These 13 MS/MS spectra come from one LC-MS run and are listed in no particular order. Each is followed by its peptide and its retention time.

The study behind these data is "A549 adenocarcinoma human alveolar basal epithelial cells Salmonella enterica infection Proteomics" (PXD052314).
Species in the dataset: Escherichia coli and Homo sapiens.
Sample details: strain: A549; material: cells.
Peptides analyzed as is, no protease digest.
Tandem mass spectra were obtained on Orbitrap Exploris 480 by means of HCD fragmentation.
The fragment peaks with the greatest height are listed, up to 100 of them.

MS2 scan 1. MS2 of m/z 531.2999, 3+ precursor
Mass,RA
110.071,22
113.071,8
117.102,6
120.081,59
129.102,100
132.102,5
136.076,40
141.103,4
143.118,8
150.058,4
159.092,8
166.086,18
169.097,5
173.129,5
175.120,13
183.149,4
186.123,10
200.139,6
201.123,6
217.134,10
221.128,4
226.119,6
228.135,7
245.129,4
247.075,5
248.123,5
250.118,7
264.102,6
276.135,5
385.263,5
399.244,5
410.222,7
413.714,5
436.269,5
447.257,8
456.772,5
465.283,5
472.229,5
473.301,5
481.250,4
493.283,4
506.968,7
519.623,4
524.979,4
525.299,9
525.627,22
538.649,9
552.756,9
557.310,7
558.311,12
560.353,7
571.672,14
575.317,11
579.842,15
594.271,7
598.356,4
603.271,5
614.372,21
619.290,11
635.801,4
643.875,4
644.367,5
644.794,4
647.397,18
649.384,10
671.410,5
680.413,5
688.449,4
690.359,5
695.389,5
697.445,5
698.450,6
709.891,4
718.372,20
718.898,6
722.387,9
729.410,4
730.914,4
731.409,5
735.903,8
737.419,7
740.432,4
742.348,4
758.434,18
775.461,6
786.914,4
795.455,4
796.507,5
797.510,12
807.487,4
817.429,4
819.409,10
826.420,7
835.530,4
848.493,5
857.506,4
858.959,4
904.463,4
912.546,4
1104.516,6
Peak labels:
136.076,immonium Y
525.627,precursor-NH3^3
718.372,b6
758.434,y6-NH3
579.842,y10^2
175.120,y1
558.311,y4-NH3
619.290,b5
649.384,y11-NH3^2
525.299,precursor-H2O^3
557.310,b10-NH3^2
250.118,a2
775.461,y6
671.410,y5-NH3
731.409,y12-NH3^2 M+1
817.429,b7
904.463,b8
857.506,y7-NH3
493.283,y12^3
643.875,b11^2
730.914,y12-NH3^2
Leading candidate: NYRGQVVSLIRMR, secure, 99%
Probably co-isolated: KGIHFQDYDTTPFQAKTQ (4+), giving b2 186.123, y2 248.123, b4 436.269, y4 447.257, y5 575.317, y6 722.387, b7 826.420, b9 1104.516
Elution time: 48.1 minutes

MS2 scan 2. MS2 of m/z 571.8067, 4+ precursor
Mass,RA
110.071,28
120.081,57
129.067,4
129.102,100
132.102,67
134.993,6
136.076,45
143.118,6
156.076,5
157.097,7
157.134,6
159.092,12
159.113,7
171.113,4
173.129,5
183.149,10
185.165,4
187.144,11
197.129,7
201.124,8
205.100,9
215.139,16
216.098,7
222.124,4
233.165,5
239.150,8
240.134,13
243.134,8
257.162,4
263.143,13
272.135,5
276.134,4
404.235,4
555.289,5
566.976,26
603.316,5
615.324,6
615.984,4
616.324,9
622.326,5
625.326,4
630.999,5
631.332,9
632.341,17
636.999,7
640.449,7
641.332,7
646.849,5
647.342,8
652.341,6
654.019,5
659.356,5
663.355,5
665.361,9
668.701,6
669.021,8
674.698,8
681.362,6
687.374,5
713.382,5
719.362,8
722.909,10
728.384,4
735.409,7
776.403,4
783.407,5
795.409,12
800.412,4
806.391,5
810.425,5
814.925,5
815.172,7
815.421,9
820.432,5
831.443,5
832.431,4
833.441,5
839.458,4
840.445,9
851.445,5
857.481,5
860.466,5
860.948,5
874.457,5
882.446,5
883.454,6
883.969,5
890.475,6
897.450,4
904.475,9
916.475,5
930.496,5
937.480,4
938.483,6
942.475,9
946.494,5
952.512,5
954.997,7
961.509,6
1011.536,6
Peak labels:
132.102,y1
120.081,b2-H2O^2
136.076,immonium Y
110.071,immonium H
632.341,b5
263.143,y2
240.134,b2-NH3
795.409,b6
942.475,b7
904.475,b14^2
239.150,b2-H2O
674.698,b16^3
719.362,b11^2
1011.536,b16^2
615.324,b5-NH3
783.407,b12^2
952.512,b15-NH3^2
831.443,b13-NH3^2
603.316,b14^3
663.355,y11-NH3^2
404.235,b3
257.162,b2
Leading candidate: KQFLDYFKTEHKLEITML, secure, 99%
Elution time: 73.9 minutes

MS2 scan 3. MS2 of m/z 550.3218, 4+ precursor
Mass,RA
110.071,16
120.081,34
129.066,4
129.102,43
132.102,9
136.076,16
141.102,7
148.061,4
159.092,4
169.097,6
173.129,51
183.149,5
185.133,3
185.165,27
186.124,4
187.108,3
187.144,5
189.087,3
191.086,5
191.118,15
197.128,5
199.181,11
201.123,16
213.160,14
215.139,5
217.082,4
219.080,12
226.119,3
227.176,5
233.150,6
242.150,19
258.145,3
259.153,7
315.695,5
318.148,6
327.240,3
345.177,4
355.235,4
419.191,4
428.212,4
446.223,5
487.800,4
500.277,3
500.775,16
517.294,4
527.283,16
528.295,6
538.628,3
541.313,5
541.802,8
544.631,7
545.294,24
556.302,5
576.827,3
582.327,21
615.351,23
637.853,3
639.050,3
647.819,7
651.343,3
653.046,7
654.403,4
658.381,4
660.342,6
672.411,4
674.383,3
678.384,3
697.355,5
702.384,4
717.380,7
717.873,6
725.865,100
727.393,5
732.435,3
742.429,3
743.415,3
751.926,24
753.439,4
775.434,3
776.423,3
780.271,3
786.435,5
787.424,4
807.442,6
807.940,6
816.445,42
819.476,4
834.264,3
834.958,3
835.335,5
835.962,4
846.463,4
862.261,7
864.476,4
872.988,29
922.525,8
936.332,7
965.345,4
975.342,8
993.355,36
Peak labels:
816.445,y15^2
872.988,y16^2
751.926,y14^2
615.351,y17^3
582.327,y16^3
242.150,b3
132.102,y1
922.525,y17^2
653.046,y18^3
544.631,y15^3
807.940,y15-NH3^2
807.442,y15-H2O^2
129.066,b2
864.476,y16-NH3^2
355.235,b4
819.476,y7
327.240,a4
743.415,y14-NH3^2
775.434,b16-H2O^2
732.435,y6
Leading candidate: GALIVLEGVDRAGKSTQSRKL, secure, 99%
Elution time: 50.1 minutes

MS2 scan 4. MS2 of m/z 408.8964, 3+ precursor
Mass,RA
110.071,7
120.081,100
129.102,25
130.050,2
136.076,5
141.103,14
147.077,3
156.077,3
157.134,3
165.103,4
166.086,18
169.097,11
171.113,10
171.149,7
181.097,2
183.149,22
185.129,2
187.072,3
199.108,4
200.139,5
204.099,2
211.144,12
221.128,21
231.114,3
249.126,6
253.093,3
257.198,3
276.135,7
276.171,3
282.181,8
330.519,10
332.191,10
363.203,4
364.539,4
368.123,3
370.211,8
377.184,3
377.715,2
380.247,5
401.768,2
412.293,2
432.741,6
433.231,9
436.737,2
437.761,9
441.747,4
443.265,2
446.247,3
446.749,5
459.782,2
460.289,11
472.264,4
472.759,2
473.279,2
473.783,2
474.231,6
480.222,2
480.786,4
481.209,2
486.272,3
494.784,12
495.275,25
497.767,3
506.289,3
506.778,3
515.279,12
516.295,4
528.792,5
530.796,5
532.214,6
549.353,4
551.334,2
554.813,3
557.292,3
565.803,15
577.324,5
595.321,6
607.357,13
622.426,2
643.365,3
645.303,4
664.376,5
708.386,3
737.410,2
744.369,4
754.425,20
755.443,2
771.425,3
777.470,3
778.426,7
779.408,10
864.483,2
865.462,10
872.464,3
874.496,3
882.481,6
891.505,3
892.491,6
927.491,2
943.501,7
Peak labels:
120.081,immonium F
166.086,y1
141.103,a2
169.097,b2
282.181,b3
943.501,y8
110.071,immonium H
532.214,y4
577.324,y10^2
528.792,y9^2
645.303,y5
744.369,y6
872.464,y7
436.737,y7^2
622.426,int PLAKVI
473.783,b9^2 M+1
473.279,b9^2
412.293,int LAKV
480.222,int IHDN
Leading candidate: APLAKVIHDNF, secure, 99%
Probably co-isolated: PTFQFFKKGQ (3+), giving y1 147.077, b2 199.108, y2 204.099, y3 332.191, y4 460.289, b4 474.231, y5 607.357, y6 754.425, y7 882.481
Elution time: 48.2 minutes

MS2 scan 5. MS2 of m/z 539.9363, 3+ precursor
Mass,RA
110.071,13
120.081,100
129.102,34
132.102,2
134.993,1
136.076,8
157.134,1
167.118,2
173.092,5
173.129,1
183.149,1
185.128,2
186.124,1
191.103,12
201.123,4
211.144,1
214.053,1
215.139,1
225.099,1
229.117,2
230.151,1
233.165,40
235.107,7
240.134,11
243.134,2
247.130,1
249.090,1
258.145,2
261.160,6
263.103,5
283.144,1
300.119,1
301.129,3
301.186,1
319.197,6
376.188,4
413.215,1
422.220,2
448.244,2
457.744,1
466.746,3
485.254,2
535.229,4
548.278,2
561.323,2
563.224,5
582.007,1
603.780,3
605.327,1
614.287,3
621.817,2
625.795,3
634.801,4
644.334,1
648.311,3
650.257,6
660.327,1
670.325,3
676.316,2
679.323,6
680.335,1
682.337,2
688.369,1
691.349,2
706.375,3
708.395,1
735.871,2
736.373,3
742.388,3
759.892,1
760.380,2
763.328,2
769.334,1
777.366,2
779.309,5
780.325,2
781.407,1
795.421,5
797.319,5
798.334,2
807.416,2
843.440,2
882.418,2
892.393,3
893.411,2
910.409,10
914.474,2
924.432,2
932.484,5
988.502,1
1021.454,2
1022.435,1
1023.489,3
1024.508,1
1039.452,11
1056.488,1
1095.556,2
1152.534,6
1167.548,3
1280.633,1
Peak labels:
120.081,immonium F
233.165,a2
110.071,immonium H
191.103,y2
240.134,int EK-H2O
910.409,b7
136.076,immonium Y
235.107,int SF
319.197,y3
261.160,b2
679.323,y11^2
795.421,y7
173.092,y2-H2O
932.484,y8
563.224,int DFYH
263.103,int DF
201.123,int LD-CO
535.229,int FYHS
376.188,b3
670.325,y11-H2O^2
301.129,int YH
892.393,b7-H2O
736.373,y12^2 M+1
466.746,y8^2
914.474,y8-H2O
229.117,int LD
243.134,int LE
258.145,int EK
882.418,a7
735.871,y12^2
561.323,y5
1095.556,y9
448.244,y4
485.254,int HSFL
548.278,y9^2
621.817,y10^2
708.395,y6
457.744,y8-H2O^2
215.139,int LE-CO
230.151,int KT
301.186,y3-H2O
225.099,int HS
Leading candidate: FLDFYHSFLEKTA, secure, 99%
Elution time: 79.1 minutes

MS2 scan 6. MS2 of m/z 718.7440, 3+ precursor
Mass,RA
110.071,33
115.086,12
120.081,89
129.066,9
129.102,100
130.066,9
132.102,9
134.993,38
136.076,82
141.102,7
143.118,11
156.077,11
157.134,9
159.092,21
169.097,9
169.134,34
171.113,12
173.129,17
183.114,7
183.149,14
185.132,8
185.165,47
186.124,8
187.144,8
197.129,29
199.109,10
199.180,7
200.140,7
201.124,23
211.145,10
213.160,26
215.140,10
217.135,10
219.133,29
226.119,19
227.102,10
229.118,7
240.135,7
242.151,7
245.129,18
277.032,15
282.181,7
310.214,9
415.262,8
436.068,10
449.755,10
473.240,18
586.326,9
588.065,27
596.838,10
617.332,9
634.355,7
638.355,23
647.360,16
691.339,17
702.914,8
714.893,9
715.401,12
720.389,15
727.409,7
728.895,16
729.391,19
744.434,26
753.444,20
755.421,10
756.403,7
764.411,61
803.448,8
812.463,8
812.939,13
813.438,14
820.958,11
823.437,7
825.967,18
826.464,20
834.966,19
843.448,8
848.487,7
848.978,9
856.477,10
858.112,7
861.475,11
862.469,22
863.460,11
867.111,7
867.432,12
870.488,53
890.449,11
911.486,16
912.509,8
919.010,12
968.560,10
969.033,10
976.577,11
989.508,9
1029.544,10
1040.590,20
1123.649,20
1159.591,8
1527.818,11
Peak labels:
120.081,immonium F
136.076,immonium Y
870.488,b15^2
185.165,a2
110.071,immonium H
219.133,y2
744.434,b13-H2O^2
213.160,b2
201.124,y2-H2O
753.444,b13^2
1123.649,b9
826.464,b14-NH3^2
834.966,b14^2
825.967,b14-H2O^2
715.401,y13^2 M+1
919.010,b16^2
976.577,b8
861.475,b15-H2O^2
968.560,b17^2
310.214,b3
617.332,int PLATYA
714.893,y13^2
702.914,b12^2
415.262,y4
282.181,int PLA
Leading candidate: LVPYPRIHFPLATYAPVIS, secure, 99%
Elution time: 85.4 minutes

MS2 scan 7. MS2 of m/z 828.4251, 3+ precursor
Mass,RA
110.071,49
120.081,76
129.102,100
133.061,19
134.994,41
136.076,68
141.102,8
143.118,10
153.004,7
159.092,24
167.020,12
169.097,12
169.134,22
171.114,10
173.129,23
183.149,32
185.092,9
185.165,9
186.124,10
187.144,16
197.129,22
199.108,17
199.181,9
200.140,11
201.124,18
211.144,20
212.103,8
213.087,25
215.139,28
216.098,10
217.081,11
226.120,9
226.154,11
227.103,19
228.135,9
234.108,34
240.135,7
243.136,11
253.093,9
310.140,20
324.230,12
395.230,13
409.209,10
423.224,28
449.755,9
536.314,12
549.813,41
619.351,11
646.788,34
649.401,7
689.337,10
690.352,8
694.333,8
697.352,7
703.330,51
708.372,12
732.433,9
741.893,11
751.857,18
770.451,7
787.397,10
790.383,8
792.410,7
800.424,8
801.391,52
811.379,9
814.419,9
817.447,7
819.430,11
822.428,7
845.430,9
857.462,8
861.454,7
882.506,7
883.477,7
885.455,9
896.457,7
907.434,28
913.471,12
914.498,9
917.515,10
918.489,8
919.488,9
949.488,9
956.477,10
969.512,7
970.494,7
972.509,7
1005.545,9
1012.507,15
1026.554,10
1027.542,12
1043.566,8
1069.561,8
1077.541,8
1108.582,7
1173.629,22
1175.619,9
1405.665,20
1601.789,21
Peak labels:
801.391,b14^2
703.330,b12^2
110.071,immonium H
234.108,y2
646.788,b11^2
907.434,b16^2
423.224,b7^2
1601.789,b14
1405.665,b12
310.140,int PDP
133.061,y1
751.857,b13^2
1012.507,b18^2
536.314,int PDPIL
324.230,int PIL
708.372,b6
217.081,y2-NH3
619.351,int PVPDPI
409.209,int PVPD
216.098,y2-H2O
845.430,b7
253.093,b2
694.333,b12-H2O^2
690.352,b6-H2O
822.428,precursor-H2O^3
882.506,y8
Leading candidate: HDLTQIHSDMNLPVPDPILLTN, secure, 99%
Elution time: 82.9 minutes

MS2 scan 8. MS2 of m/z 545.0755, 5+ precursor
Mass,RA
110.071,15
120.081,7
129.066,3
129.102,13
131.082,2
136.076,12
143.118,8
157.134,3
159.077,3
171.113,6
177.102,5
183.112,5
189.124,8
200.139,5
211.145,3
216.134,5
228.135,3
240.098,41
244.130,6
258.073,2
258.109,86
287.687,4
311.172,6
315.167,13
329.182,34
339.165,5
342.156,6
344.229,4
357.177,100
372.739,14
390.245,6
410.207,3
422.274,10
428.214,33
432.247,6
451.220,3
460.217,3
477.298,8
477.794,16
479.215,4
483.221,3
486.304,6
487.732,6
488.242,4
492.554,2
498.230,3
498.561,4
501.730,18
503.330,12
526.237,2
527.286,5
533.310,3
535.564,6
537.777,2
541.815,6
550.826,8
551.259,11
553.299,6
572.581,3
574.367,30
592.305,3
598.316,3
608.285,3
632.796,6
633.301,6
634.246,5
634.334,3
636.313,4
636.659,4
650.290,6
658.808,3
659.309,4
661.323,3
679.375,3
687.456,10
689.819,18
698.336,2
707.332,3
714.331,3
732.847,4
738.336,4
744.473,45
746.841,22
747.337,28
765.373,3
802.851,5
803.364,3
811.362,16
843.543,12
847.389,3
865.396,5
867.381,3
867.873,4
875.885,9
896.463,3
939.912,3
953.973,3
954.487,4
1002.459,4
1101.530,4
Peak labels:
357.177,int EQV
258.109,int EQ
744.473,y7
240.098,int EQ-H2O
574.367,y5
747.337,b13^2 M+1
746.841,b13^2
689.819,b12^2
501.730,b9^2
811.362,b14^2
477.794,y9-NH3^2
110.071,immonium H
372.739,y7^2
129.102,y1-H2O
136.076,immonium Y
843.543,y8
503.330,y4
551.259,b10^2
687.456,y6
422.274,y8^2
875.885,b15^2
550.826,y10^2
143.118,int GL-CO
477.298,y9-H2O^2
120.081,immonium F
486.304,y9^2
342.156,b3
541.815,y10-H2O^2
171.113,int GL
633.301,b11^2 M+1
390.245,y3
632.796,b11^2
865.396,b8
177.102,a2
802.851,b14-NH3^2
200.139,int QV-CO
216.134,y2-H2O
339.165,int EQV-H2O
287.687,y5^2
344.229,y6^2
479.215,b4
498.561,b13^3 M+1
738.336,b13-NH3^2
1101.530,b10
1002.459,b9
592.305,b5
867.381,b15-NH3^2
939.912,b16^2
228.135,int QV
498.230,b13^3
707.332,b6
451.220,a4
159.077,int SA
460.217,b12^3
847.389,b8-H2O
131.082,int SA-CO
Leading candidate: GFHHIDSAHVYNNEEQVGLAIRSK, secure, 99%
Elution time: 40.9 minutes

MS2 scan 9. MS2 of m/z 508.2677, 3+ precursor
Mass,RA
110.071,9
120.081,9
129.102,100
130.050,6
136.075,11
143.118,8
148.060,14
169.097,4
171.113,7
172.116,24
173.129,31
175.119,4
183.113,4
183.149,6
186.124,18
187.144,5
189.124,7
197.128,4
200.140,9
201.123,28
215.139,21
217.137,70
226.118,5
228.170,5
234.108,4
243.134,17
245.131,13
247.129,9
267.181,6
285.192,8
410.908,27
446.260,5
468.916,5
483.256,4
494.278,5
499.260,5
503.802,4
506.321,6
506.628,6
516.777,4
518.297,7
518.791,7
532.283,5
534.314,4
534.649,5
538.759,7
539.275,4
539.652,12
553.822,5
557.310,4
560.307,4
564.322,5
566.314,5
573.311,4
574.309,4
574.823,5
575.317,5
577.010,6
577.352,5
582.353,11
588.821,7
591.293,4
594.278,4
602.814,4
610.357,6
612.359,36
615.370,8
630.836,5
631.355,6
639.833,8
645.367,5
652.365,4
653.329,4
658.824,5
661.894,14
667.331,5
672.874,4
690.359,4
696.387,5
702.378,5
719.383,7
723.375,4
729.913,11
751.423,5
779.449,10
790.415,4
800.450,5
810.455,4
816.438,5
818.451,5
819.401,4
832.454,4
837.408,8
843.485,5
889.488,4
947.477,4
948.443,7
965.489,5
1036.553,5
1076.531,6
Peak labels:
217.137,a2
148.060,y1
245.131,b2
136.075,immonium Y
247.129,y2
837.408,y7
639.833,y11^2
130.050,y1-H2O
446.260,y4
575.317,y10^2
696.387,y12^2
1036.553,y9
965.489,y8
566.314,y10-H2O^2
630.836,y11-H2O^2
539.275,b9^2
560.307,y5
723.375,y6
483.256,y8^2
819.401,y7-H2O
947.477,y8-H2O
Leading candidate: MLELAKNYNKAVE, secure, 99%
Elution time: 42.1 minutes

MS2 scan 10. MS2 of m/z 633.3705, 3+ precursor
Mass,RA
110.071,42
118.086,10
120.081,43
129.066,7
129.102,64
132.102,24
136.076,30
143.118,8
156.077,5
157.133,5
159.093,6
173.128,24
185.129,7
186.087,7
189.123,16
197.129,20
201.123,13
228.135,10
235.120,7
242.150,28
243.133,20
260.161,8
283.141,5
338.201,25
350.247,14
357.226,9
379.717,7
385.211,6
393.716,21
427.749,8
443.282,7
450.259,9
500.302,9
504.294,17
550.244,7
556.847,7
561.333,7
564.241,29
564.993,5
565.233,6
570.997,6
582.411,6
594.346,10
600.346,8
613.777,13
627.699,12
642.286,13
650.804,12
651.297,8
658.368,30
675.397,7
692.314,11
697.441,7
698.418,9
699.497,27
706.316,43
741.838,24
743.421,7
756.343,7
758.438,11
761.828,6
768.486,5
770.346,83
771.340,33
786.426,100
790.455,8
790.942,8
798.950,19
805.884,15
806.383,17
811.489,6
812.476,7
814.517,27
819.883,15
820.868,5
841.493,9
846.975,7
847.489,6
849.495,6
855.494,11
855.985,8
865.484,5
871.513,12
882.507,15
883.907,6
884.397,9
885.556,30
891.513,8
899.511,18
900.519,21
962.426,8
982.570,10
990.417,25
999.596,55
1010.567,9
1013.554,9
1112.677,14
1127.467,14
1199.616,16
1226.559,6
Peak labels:
786.426,b7
999.596,y9
120.081,immonium F
885.556,y8
658.368,b6
814.517,y7
173.128,a2
393.716,b7^2
798.950,b14^2
899.511,b8
504.294,b4
189.123,y2
1199.616,b11
882.507,b16-NH3^2
1112.677,y10
350.247,y6^2
201.123,b2
871.513,a8
627.699,precursor-NH3^3
855.494,b15^2
118.086,y1
982.570,y9-NH3
357.226,b3
450.259,b8^2
500.302,y9^2
1013.554,b9
443.282,y8^2
846.975,b15-NH3^2
556.847,y10^2
849.495,y15^2
283.141,int PGQ
Leading candidate: SLRFPGQLNADLRKLAV, secure, 99%
Elution time: 69.3 minutes

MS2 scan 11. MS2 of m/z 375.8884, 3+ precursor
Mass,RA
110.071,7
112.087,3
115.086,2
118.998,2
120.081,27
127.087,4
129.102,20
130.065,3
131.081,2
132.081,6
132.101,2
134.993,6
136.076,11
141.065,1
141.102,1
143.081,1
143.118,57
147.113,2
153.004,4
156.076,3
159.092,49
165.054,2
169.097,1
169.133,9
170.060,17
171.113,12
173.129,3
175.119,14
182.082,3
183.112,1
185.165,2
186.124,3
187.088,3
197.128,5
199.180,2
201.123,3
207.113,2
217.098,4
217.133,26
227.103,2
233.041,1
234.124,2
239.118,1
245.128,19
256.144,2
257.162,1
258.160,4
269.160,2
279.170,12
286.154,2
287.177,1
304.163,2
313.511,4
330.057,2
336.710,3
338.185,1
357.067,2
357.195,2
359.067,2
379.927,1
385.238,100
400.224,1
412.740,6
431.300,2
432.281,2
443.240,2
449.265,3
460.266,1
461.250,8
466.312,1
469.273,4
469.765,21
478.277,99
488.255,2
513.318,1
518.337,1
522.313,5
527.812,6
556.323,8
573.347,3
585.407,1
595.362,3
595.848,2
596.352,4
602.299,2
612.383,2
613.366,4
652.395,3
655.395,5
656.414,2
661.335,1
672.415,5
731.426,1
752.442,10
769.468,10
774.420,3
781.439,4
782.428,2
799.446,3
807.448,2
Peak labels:
385.238,y6^2
478.277,y7^2
143.118,a2
159.092,immonium W
469.765,y7-NH3^2
175.119,y1
171.113,b2
769.468,y6
752.442,y6-NH3
169.133,int PV-CO
556.323,y4-NH3
527.812,y8^2
655.395,y5-NH3
672.415,y5
197.128,int PV
469.273,y7-H2O^2
573.347,y4
336.710,y5^2
112.087,immonium R-NH3
286.154,y2-H2O
304.163,y2
357.195,b3
443.240,y3-NH3
460.266,y3
287.177,y4^2
466.312,int PVLR
257.162,y6^3
Leading candidate: AVWPVLRER, secure, 99%
Elution time: 49.3 minutes

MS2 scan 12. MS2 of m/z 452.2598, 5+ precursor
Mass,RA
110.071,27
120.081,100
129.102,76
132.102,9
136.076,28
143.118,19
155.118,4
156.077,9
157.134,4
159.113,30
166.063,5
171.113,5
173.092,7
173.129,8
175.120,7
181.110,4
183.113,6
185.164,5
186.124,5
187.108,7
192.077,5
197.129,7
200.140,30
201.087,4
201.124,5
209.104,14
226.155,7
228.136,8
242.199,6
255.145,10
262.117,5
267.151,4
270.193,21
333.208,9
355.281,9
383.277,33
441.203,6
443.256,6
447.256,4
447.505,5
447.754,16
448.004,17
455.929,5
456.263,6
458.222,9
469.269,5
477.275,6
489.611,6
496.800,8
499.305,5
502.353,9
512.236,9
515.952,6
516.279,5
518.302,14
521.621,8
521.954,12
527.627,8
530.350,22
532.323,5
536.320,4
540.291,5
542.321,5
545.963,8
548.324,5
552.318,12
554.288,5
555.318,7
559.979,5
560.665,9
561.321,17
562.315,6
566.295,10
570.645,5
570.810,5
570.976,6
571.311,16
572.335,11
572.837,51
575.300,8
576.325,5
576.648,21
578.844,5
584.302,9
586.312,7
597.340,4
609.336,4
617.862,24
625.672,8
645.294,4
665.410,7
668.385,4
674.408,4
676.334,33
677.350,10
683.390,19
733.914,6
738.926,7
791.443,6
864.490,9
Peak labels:
120.081,immonium F
383.277,b3
136.076,immonium Y
530.350,b4
270.193,b2
576.648,y14^3
683.390,y11^2
333.208,y5^2
502.353,y4
355.281,a3
527.627,y13^3
625.672,y15^3
175.120,y1
665.410,y5
489.611,y12^3
456.263,y11^3 M+1
242.199,a2
733.914,y12^2
455.929,y11^3
570.810,y9^2
Leading candidate: RILFFNTPKKMTDYAKKR, secure, 99%
Elution time: 41.4 minutes

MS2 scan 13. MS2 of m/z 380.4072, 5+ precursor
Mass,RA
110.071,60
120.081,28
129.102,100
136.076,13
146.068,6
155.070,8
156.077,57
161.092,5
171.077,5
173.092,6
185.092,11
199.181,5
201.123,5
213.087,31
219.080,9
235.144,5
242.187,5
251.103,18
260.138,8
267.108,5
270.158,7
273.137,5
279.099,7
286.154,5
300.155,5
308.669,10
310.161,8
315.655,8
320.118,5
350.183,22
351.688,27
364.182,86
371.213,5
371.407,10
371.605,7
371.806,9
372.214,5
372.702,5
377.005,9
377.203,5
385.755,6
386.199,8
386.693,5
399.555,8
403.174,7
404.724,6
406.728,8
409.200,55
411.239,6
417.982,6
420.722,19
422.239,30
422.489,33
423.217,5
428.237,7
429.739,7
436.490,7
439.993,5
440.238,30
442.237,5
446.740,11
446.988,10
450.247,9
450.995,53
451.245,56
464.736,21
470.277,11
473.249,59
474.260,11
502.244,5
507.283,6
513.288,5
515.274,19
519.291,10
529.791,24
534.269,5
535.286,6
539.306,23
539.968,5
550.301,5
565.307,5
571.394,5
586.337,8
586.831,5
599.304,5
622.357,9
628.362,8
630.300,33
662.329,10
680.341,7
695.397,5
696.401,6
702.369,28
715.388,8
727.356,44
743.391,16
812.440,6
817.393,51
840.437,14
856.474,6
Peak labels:
364.182,b6^2
110.071,immonium H
473.249,y7^2
156.077,y1
409.200,y6^2
817.393,y6
727.356,b6
213.087,b2
440.238,y3
702.369,y5
351.688,y5^2
529.791,y8^2
539.306,y4
464.736,y7-NH3^2
515.274,int MRVQ
420.722,b7^2
251.103,int DY-CO
840.437,b7
136.076,immonium Y
185.092,a2
377.005,precursor-NH3^5
399.555,b10^3
586.337,y9^2
279.099,int DY
403.174,int DMR
270.158,y4^2
812.440,a7
534.269,int DYVR
423.217,y3-NH3
502.244,int DMRV
267.108,y2-NH3
242.187,int LK
300.155,b5^2
599.304,b5
377.203,precursor-NH3^5 M+1
273.137,y6^3
Leading candidate: PDMRVQILKDYVRQH, secure, 99%
Elution time: 49.9 minutes